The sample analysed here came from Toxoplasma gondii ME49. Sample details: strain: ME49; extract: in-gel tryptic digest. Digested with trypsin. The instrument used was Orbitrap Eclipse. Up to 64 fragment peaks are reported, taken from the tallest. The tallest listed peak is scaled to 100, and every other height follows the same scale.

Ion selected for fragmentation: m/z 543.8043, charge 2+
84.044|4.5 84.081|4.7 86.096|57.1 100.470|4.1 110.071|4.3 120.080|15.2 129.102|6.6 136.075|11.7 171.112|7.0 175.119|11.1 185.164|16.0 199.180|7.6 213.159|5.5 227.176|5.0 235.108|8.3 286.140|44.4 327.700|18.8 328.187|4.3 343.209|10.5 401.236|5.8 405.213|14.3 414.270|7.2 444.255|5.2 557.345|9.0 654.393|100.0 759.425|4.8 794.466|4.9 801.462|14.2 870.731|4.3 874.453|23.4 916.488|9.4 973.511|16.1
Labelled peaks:
  654.393 y6
  86.096 immonium L/I
  286.140 b3
  327.700 y6 2+
  973.511 y9
  120.080 immonium F
  801.462 y7
  175.119 y1
  343.209 y3
  916.488 y8
  557.345 y5
  171.112 b2
  401.236 y7 2+
  444.255 y4
Best match: LGDFPLTPAR
ID confidence: 0.90
Formula: C50H79N13O14
Precursor mass error: +6.5 ppm
Share of listed intensity explained: 70%
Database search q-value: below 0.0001
Protein: Zinc finger PHD-type domain-containing protein (TGME49_271740, S8F4U4)
Location: 1201-1210
Organism: Toxoplasma gondii
Observed mass: 1085.594 Da